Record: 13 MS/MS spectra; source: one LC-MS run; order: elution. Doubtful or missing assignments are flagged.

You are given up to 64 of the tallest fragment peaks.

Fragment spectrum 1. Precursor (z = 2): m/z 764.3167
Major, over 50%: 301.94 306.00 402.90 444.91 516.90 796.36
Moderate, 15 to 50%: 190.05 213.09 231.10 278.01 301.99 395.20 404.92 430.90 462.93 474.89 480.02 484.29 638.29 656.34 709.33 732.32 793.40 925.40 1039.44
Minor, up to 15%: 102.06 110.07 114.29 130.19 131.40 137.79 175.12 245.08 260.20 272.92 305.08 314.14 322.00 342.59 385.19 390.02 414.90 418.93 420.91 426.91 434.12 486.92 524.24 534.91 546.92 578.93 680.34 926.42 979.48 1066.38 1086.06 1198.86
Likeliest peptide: (ac)-M(ox)DEDSVHGDSHLK [90%]
Modifications: acetylation on the N-terminus and oxidation on M1 | Elemental formula: C61H94N18O26S | Intensity explained: 16% | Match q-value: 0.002
Identified fragments: 102.06 -> imm. E; 110.07 -> imm. H; 190.05 -> b1; 260.20 -> y2; 305.08 -> b2; 434.12 -> b3; 484.29 -> y4; 656.34 -> y6; 732.32 -> prec-CH4SO²⁺; 793.40 -> y7; 979.48 -> y9

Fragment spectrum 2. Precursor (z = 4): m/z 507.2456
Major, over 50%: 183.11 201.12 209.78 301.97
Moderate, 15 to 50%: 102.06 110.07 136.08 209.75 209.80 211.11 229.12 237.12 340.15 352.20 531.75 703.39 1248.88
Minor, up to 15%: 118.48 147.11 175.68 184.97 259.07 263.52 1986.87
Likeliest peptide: no peptide assigned

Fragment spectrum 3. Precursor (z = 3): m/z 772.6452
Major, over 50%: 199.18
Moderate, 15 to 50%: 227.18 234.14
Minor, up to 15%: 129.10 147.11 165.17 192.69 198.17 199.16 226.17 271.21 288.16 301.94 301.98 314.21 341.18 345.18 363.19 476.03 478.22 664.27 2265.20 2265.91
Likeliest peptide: unknown

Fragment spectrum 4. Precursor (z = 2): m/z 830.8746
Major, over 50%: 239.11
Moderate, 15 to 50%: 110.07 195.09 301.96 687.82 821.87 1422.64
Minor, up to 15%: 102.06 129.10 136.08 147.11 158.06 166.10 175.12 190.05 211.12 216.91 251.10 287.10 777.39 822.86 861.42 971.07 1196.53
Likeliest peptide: none found

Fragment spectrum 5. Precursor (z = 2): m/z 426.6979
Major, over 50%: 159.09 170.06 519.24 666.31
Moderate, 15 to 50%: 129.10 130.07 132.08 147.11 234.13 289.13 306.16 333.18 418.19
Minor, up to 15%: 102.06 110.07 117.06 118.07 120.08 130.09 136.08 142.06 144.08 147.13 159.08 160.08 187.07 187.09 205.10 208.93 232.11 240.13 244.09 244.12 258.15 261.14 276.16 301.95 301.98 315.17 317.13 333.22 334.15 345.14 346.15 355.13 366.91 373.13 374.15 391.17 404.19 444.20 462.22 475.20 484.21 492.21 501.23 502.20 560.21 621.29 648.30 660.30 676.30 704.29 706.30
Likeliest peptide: WFGEGEK [98%]
Modifications: none | Elemental formula: C40H53N9O12 | Intensity explained: 56% | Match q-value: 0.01
Identified fragments: 102.06 -> imm. E; 120.08 -> imm. F; 129.10 -> y1-H2O; 130.09 -> y1-NH3; 147.11 -> y1; 159.08 -> GE-CO internal; 159.09 -> imm. W; 187.07 -> GE internal; 205.10 -> FG internal; 258.15 -> y2-H2O; 276.16 -> y2; 306.16 -> a2; 315.17 -> y3-H2O; 333.18 -> y3; 373.13 -> GEGE internal; 418.19 -> prec-NH3²⁺; 462.22 -> y4; 501.23 -> y5-H2O; 519.24 -> y5; 648.30 -> y6-H2O; 666.31 -> y6

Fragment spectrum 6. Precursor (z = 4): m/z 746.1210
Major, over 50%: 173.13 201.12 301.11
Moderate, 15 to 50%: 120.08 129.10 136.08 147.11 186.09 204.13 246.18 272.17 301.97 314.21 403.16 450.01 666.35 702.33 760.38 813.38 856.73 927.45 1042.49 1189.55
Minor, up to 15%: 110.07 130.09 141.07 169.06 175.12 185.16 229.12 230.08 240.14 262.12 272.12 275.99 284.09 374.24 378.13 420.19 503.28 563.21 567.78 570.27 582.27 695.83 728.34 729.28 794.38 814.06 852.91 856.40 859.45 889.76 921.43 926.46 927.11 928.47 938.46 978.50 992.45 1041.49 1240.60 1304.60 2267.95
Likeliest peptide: no reliable match
Part of the spectrum fits: ANDFDLM(ox)YEQVK (2+), giving 147.11 -> y1; 186.09 -> b2; 246.18 -> y2; 301.11 -> b3; 374.24 -> y3; 503.28 -> y4; 563.21 -> b5; 666.35 -> y5; 813.38 -> y6; 926.46 -> y7; 1041.49 -> y8

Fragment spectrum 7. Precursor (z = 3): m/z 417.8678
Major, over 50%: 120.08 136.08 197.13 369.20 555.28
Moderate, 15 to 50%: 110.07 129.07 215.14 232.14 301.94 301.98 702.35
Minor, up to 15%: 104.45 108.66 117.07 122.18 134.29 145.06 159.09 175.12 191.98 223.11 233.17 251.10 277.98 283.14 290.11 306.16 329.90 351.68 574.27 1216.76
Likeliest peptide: EIGSYFWHGR [90%]
Modifications: none | Elemental formula: C59H78N16O15 | Intensity explained: 59% | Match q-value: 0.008
Identified fragments: 110.07 -> imm. H; 117.07 -> GS-CO internal; 120.08 -> imm. F; 136.08 -> imm. Y; 145.06 -> GS internal; 159.09 -> imm. W; 175.12 -> y1; 215.14 -> a2; 232.14 -> y2; 351.68 -> y5²⁺; 369.20 -> y3; 555.28 -> y4; 702.35 -> y5

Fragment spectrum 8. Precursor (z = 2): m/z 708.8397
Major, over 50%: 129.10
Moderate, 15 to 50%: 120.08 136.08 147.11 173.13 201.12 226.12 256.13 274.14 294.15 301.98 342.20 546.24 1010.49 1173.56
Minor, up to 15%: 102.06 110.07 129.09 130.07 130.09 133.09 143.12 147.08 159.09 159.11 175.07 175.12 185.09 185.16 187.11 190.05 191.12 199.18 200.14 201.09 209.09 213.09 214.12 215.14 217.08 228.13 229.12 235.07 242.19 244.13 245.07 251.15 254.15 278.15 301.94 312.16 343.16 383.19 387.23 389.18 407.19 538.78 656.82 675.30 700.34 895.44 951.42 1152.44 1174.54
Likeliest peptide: DKYDEFLEVMK [65%] or anything else [35%]
Identified fragments: 102.06 -> imm. E; 120.08 -> imm. F; 129.10 -> y1-H2O; 130.09 -> y1-NH3; 136.08 -> imm. Y; 147.11 -> y1; 226.12 -> b2-H2O; 244.13 -> b2; 278.15 -> y2; 342.20 -> LEV internal; 389.18 -> b3-H2O; 407.19 -> b3; 1010.49 -> y8; 1173.56 -> y9

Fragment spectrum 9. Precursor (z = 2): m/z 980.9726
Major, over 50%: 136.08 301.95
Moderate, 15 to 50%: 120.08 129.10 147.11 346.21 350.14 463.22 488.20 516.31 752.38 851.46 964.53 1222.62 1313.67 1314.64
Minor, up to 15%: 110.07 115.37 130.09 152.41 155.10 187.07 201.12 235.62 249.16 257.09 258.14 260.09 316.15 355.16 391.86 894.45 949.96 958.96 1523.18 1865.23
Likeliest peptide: unassigned

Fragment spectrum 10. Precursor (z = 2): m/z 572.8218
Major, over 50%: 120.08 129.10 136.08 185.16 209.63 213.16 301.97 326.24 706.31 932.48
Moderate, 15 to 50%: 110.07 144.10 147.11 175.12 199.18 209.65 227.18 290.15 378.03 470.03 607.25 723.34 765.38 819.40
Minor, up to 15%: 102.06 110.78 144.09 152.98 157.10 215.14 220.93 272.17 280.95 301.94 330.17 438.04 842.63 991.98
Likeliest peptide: unassigned

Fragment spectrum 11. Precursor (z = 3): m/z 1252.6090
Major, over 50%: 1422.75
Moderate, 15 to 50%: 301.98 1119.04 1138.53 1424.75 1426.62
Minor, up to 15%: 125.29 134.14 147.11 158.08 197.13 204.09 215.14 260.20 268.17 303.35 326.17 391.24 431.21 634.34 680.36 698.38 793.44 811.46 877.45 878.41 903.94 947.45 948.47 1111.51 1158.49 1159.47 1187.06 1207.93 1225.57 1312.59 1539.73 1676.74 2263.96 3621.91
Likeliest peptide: unassigned

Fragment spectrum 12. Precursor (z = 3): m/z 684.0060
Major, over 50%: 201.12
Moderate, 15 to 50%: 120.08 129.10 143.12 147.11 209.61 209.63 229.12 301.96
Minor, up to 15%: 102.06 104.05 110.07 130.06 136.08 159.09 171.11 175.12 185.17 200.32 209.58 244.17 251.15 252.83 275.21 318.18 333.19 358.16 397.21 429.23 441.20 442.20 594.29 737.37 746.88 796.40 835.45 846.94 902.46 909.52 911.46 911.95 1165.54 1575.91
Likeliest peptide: DLETVVEVAAEHFYGDKK [80%] or anything else [20%]
Identified fragments: 102.06 -> imm. E; 110.07 -> imm. H; 120.08 -> imm. F; 129.10 -> y1-H2O; 136.08 -> imm. Y; 143.12 -> VA-CO internal; 147.11 -> y1; 171.11 -> VA internal; 201.12 -> a2; 229.12 -> b2; 275.21 -> y2; 358.16 -> b3; 441.20 -> b4-H2O; 746.88 -> y13²⁺; 796.40 -> y14²⁺; 846.94 -> y15²⁺; 902.46 -> y16-H2O²⁺; 911.46 -> y16²⁺

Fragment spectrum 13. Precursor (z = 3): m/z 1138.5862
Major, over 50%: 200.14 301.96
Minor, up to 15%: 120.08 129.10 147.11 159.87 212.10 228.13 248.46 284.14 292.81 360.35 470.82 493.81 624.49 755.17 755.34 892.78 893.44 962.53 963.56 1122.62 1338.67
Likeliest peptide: unassigned

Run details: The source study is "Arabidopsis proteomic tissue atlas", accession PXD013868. The sample was taken from Arabidopsis thaliana. Tissues homogenized, trypsin digested; full proteome fractionated by hydrophilic strong anion exchange (24 fractions), phosphopeptides IMAC-enriched and basic RP fractionated; native SEC (Superose 6, 80 fractions); DDA on Q Exactive HF. Conditions of this sample: strain: Columbia-0; genotype: wild type. The digestion used trypsin. MS2 spectra: HCD, acquired on Q Exactive HF.